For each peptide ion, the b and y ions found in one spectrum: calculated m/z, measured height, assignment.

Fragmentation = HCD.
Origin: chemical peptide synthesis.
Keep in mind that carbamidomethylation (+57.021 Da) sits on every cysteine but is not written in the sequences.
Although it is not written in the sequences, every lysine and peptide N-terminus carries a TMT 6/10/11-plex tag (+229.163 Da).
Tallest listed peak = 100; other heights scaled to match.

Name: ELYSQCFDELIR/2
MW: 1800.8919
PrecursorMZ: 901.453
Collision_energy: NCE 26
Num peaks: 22
175.119 44 y1+
288.203 6 y2+
359.213 52 b1+
401.287 22 y3+
472.297 42 b2+
530.330 100 y4+
635.360 39 b3+
645.357 7 y5+
722.392 14 b4+
792.425 7 y6+
850.451 20 b5+
952.456 12 y7+
1010.481 9 b6+
1080.514 10 y8+
1157.550 9 b7+
1167.546 33 y9+
1272.577 72 b8+
1330.610 33 y10+
1401.619 25 b9+
1443.694 36 y11+
1514.703 13 b10+
1627.787 17 b11+

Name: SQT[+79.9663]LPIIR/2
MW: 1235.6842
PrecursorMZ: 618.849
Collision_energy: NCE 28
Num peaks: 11
175.119 55 y1+
288.203 8 y2+
317.202 8 b1+
401.287 3 y3+
445.261 6 b2+
498.340 72 y4+
611.424 100 y5+
626.275 8 b3+
739.359 9 b4+
949.496 6 b6+
1062.580 12 b7+

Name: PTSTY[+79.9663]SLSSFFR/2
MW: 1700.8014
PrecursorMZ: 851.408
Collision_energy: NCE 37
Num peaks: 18
175.119 100 y1+
322.187 21 y2+
428.271 43 b2+
469.256 17 y3+
515.303 19 b3+
556.288 21 y4+
616.350 25 b4+
643.320 21 y5+
756.404 7 y6+
843.436 17 y7+
859.380 13 b5+
946.412 28 b6+
1059.496 15 b7+
1086.466 7 y8+
1146.528 8 b8+
1187.513 9 y9+
1274.545 21 y10+
1375.593 7 y11+

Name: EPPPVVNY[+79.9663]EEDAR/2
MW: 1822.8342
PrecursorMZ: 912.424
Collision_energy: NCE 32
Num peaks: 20
175.119 10 y1+
246.156 50 y2+
359.213 100 b1+
361.183 4 y3+
456.266 14 b2+
490.226 3 y4+
553.318 1 b3+
636.269 5 y10++
684.795 17 y11++
733.322 33 y12++
749.440 4 b5+
848.508 2 b6+
862.298 1 y6+
976.341 4 y7+
1075.409 5 y8+
1174.478 1 y9+
1271.530 9 y10+
1465.636 22 y12+
1578.693 3 b11+
1649.730 1 b12+

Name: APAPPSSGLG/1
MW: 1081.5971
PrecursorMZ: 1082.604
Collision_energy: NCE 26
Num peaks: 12
301.207 11 b1+
398.260 3 b2+
469.297 37 b3+
517.262 2 y6+
566.350 4 b4+
614.314 100 y7+
685.352 2 y8+
750.435 5 b6+
782.404 45 y9+
837.467 9 b7+
894.488 4 b8+
1007.572 11 b9+

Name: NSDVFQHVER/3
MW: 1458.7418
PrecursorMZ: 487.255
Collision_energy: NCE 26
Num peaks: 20
175.119 14 y1+
270.648 35 y4++
304.162 14 y2+
334.677 8 y5++
344.213 2 b1+
403.230 39 y3+
408.212 24 y6++
431.245 4 b2+
457.746 37 y7++
529.267 16 b7++
540.289 88 y4+
546.272 98 b3+
558.775 1 y9++
578.801 6 b8++
643.322 8 b9++
645.341 100 b4+
668.347 45 y5+
792.409 36 b5+
815.416 18 y6+
920.468 24 b6+